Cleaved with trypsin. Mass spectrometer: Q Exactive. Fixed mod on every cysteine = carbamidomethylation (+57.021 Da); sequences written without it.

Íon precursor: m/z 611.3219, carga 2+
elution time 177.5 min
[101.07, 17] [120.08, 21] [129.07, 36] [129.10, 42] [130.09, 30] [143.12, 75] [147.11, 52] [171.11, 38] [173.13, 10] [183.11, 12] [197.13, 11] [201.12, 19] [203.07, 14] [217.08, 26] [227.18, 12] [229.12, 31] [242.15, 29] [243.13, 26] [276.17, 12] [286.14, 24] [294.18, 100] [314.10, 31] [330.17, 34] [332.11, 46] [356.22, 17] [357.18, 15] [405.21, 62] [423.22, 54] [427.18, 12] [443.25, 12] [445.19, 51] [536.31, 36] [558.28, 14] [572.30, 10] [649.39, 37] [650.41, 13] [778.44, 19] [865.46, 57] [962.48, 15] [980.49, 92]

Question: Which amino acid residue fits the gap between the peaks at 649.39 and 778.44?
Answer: The peaks are 129.05 apart, matching glutamate (E) with residue mass 129.04.

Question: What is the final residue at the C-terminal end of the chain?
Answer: Lysine (K).

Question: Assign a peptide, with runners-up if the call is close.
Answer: AGLDSELIEFK, confident, 99%

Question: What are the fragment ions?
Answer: [(101.07, "a2"), (120.08, "immonium F"), (129.07, "b2"), (129.10, "y1-H2O"), (130.09, "y1-NH3"), (143.12, "int GL-CO"), (147.11, "y1"), (171.11, "int GL"), (201.12, "int LD-CO"), (203.07, "int DS"), (217.08, "int SE"), (227.18, "int LI"), (229.12, "int LD"), (242.15, "b3"), (243.13, "int EL"), (276.17, "y2-H2O"), (286.14, "int GLD"), (294.18, "y2"), (314.10, "int DSE-H2O"), (330.17, "int SEL"), (332.11, "int DSE"), (356.22, "int ELI"), (357.18, "b4"), (405.21, "y3-H2O"), (423.22, "y3"), (443.25, "int SELI"), (445.19, "int LDSE"), (536.31, "y4"), (649.39, "y5"), (778.44, "y6"), (865.46, "y7"), (962.48, "y8-H2O"), (980.49, "y8")]

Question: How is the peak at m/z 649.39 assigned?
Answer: The identity of the m/z 649.39 peak is y5: the last 5 residues (LIEFK), charge 1+.

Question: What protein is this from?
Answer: NMT1/THI5-like protein (L490_2849, A0ABR4RBE6), residues 52 to 62.

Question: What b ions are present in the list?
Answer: b2, b3 and b4.

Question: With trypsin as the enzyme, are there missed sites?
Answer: Missed sites: 0.